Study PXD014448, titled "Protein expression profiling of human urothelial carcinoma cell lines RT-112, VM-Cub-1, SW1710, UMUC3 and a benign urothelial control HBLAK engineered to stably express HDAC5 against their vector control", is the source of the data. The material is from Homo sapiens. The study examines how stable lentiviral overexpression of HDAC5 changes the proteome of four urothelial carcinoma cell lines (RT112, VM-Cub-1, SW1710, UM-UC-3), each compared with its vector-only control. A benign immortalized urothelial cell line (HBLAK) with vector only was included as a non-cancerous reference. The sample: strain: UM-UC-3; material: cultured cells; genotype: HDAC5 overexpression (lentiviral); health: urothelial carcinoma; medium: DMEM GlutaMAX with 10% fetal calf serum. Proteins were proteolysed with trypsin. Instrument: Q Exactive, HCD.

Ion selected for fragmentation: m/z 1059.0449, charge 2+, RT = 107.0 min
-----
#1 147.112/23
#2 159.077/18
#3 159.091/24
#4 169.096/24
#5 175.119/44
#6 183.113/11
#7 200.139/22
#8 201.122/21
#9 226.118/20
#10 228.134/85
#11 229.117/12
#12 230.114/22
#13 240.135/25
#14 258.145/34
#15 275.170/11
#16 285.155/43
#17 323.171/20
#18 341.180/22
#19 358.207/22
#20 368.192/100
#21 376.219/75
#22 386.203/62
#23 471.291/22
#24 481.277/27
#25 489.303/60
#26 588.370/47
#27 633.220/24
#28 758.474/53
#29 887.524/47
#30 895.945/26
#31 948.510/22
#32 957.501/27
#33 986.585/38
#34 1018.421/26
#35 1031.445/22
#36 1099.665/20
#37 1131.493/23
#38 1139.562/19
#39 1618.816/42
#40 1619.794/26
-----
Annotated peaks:
147.11: y1
159.08: int(GT)
200.14: a2
201.12: int(ID-CO)
228.13: b2
229.12: int(ID)
230.11: int(TQ)
258.15: y2-NH3
275.17: y2
285.16: b3
358.21: y3-H2O
368.19: b4-H2O
376.22: y3
386.20: b4
471.29: y4-H2O
481.28: b5-H2O
489.30: y4
588.37: y5
758.47: y7
887.52: y8
986.59: y9
1018.42: b9
1099.67: y10
1131.49: b10
1618.82: y14
Matches:
  (+57.02)-LGGTIDDC(+57.02)ELVEGLVLTQK 75%
Measured neutral mass: 2116.075 Da